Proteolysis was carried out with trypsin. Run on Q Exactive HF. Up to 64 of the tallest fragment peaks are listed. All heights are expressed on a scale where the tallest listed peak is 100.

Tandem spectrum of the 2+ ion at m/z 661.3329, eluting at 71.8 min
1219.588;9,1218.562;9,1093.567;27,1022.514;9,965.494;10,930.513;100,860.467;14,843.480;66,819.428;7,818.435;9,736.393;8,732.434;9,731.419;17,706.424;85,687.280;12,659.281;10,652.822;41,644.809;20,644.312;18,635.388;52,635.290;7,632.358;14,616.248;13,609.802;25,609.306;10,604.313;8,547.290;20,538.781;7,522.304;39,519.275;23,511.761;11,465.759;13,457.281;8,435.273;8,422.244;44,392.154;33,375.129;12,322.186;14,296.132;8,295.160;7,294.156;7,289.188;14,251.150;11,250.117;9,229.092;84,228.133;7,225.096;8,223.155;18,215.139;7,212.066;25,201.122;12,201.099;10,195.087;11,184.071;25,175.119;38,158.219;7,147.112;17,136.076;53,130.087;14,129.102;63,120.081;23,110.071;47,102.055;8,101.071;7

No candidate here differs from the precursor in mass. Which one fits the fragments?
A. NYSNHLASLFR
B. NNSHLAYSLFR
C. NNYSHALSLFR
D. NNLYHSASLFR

Option: C; peptide: NNYSHALSLFR. Matches among the b and y ions: 9 for A, 8 for B, 17 for C and 8 for D.

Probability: 0.90
Peak labels: {"175.12": "y1", "322.19": "y2", "435.27": "y3", "522.30": "y4", "635.39": "y5", "706.42": "y6", "843.48": "y7", "422.24": "y7++", "930.51": "y8", "465.76": "y8++", "1093.57": "y9", "547.29": "y9++", "604.31": "y10++", "229.09": "b2", "392.15": "b3", "616.25": "b5", "687.28": "b6", "538.78": "y9-NH3++", "212.07": "b2-NH3", "375.13": "b3-NH3", "201.10": "a2", "652.82": "p-NH3++", "201.12": "internal LS", "225.10": "internal SH", "296.13": "internal SHA", "110.07": "imm H", "120.08": "imm F", "136.08": "imm Y"}